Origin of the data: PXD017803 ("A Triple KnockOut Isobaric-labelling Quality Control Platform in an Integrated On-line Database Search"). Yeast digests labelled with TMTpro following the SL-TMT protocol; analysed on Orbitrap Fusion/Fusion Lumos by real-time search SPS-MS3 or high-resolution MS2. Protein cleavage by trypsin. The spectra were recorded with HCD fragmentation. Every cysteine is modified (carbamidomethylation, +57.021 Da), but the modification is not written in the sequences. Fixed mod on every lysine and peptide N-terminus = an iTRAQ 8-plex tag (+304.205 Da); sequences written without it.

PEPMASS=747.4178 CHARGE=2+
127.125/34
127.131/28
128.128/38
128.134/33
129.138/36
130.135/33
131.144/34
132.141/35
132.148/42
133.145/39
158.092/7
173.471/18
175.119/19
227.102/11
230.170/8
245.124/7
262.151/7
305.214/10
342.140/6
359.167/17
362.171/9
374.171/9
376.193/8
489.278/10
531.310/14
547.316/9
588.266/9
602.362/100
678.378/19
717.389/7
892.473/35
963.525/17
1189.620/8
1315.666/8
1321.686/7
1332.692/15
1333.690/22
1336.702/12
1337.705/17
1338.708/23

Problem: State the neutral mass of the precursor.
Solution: Subtract 1.00728 from the m/z and multiply the result by 2: 1492.821 Da.

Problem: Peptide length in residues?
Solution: Residues: 10.

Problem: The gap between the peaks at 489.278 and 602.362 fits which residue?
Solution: The interval measures 113.084 and matches leucine or isoleucine (L/I), residue mass 113.084.

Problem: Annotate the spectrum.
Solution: 175.119 y1 +R, 262.151 y2 +S, 376.193 y3 +N, 489.278 y4 +I, 602.362 y5 +I, 717.389 y6 +D, 963.525 y8 +FV, 531.310 b2 +PE, 678.378 b3 +F, 892.473 b5 +VD, 158.092 y1-NH3, 245.124 y2-NH3, 359.167 y3-NH3, 362.171 int(FVD), 305.214 intact tag

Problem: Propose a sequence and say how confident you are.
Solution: PEFVDIINSR (0.99)